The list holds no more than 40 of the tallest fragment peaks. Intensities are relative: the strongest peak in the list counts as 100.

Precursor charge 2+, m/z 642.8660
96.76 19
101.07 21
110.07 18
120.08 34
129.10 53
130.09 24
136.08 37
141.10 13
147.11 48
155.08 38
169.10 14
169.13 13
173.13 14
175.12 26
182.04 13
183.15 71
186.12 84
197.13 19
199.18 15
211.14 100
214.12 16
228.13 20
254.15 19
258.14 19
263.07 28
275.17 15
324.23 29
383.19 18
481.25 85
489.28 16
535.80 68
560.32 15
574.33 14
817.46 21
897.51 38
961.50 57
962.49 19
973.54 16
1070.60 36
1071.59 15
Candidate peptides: {"LPLPM(+15.99)TELVQK": "strong"}
Molecular formula: C58H101N13O17S
Theoretical neutral mass: 1283.7159 Da
Backbone bonds with an ion: 4 of 10
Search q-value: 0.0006
Protein: E1 ubiquitin-activating enzyme (TRIADDRAFT_25768, B3RWM5)
Measured neutral mass: 1283.717 Da
Order not shown by the fragments: L1-P2, P4-V9
Annotated peaks: 101.07 [Imm-Q] | 129.10 [y1-H2O] | 130.09 [y1-NH3] | 147.11 [y1] | 183.15 [a2] | 211.14 [b2] | 258.14 [y2-NH3] | 275.17 [y2] | 324.23 [b3] | 481.25 [y8++] | 897.51 [y8-CH4SO] | 961.50 [y8]

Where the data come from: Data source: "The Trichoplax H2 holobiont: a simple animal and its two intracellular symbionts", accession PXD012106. This sample is of Trichoplax sp. H2 origin. Experimental condition: material: whole animals. Digested with trypsin. Measured on Q Exactive (HCD).